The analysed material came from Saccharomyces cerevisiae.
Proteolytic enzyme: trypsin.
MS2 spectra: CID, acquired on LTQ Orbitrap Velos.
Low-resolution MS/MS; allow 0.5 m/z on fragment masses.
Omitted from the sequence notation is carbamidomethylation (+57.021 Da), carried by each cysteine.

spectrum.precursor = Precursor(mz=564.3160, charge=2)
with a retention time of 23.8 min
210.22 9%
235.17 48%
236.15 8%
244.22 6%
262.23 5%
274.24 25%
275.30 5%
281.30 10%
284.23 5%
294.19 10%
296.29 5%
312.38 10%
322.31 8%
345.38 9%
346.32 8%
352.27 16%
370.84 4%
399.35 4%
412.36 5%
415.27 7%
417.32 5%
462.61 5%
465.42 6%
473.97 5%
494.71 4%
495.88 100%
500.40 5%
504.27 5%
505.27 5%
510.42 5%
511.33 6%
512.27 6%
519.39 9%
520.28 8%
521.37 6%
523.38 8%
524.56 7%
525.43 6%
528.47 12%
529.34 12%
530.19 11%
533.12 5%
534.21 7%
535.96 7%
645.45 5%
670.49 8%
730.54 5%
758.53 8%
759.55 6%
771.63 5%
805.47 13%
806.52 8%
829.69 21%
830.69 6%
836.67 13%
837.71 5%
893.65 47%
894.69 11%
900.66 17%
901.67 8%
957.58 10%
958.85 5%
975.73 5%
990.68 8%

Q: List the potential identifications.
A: HPGLGNSIAAGK(+6) (confidence 0.99)

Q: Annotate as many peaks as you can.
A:
210.22,y2
281.30,y3
352.27,y4
465.42,y5
836.67,y9
893.65,y10
990.68,y11
495.88,y11++
235.17,b2
274.24,b3-H2O
645.45,b7-H2O
758.53,b8-H2O
957.58,b11-H2O
837.71,y9 13C
894.69,y10 13C

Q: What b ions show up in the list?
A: b2.

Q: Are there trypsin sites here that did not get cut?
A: No missed sites.